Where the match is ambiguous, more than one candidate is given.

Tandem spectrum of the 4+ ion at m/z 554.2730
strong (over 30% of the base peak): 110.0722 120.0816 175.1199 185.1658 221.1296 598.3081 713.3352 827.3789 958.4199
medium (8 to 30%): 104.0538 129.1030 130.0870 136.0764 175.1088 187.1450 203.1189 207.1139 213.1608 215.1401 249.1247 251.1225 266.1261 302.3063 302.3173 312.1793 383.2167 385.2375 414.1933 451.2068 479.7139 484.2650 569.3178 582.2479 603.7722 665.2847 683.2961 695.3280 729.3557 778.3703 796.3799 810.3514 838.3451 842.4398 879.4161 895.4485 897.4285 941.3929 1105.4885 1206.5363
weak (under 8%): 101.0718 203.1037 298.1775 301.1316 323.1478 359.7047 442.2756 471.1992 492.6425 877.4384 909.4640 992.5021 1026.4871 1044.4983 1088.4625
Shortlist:
- VLGQHQMTITFMNDNTAHR (prob. 99%)
Mods: none; Molecular formula: C93H148N30O29S2; Calculated monoisotopic mass: 2213.0470 Da; Explained intensity: 72%; Cleavages seen: 12 of 18; Protein match: Zona pellucida sperm-binding protein 2 (ZP2, Q9BH10); Species: Bos taurus; Neutral mass: 2213.063 Da
Assigned peaks: immonium Q 101.0718 | immonium M 104.0538 | immonium H 110.0722 | immonium F 120.0816 | y1+ 175.1199 | a2+ 185.1658 | int(TI-CO) 187.1450 | b2+ 213.1608 | int(TI) 215.1401 | int(TF-CO) 221.1296 | int(TF) 249.1247 | int(QH) 266.1261 | y2+ 312.1793 | int(GQH) 323.1478 | y3+ 383.2167 | y7++ 414.1933 | int(GQHQ) 451.2068 | y8-NH3++ 471.1992 | y8++ 479.7139 | y4+ 484.2650 | y5+ 598.3081 | y10++ 603.7722 | y6-H2O+ 695.3280 | y6+ 713.3352 | y7-NH3+ 810.3514 | y7+ 827.3789 | b8-H2O+ 877.4384 | b8+ 895.4485 | y8-NH3+ 941.3929 | y8+ 958.4199 | y9-NH3+ 1088.4625 | y9+ 1105.4885 | y10+ 1206.5363

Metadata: Source organism: Bos taurus. Conditions of this sample: material: in vitro matured oocytes (pool of 200). Digestion protease: trypsin. Acquisition was done on Q Exactive.